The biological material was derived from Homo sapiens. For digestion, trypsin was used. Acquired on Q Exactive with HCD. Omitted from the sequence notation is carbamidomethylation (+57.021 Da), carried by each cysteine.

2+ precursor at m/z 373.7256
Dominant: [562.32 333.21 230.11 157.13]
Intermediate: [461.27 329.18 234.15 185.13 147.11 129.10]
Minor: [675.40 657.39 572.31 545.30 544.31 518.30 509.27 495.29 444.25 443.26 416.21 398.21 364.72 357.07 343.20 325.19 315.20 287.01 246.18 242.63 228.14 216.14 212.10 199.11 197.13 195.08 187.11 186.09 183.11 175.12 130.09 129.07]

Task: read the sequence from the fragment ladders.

With m/z 373.7256 and charge 2+, the precursor has a neutral mass of 745.437 Da.

y series, reading in from the C-terminus, initial value water plus a proton (19.018):
y1 147.11: +128.09 = K
y2 234.15: +87.04 = S
y3 333.21: +99.06 = V
y4 461.27: +128.06 = Q
y5 562.32: +101.05 = T
y6 675.40: +113.08 = L/I
Last y ion to MH+: 71.04 = A

The matching peptide is AITQVSK; 745.433 Da is its calculated mass. These steps cannot tell L from I.

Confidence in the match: high
Annotated peaks:
y1 147.11
y2 234.15
y3 333.21
y4 461.27
y5 562.32
y6 675.40
b2 185.13
y1-H2O 129.10
y1-NH3 130.09
y2-H2O 216.14
y3-H2O 315.20
y4-H2O 443.26
y4-NH3 444.25
y5-H2O 544.31
y6-H2O 657.39
b5-H2O 495.29
a2 157.13
prec-H2O++ 364.72
VS internal 187.11
TQ-H2O internal 212.10
QV internal 228.14
TQ internal 230.11
ITQ-H2O internal 325.19
TQV internal 329.18
ITQ internal 343.20
TQVS internal 416.21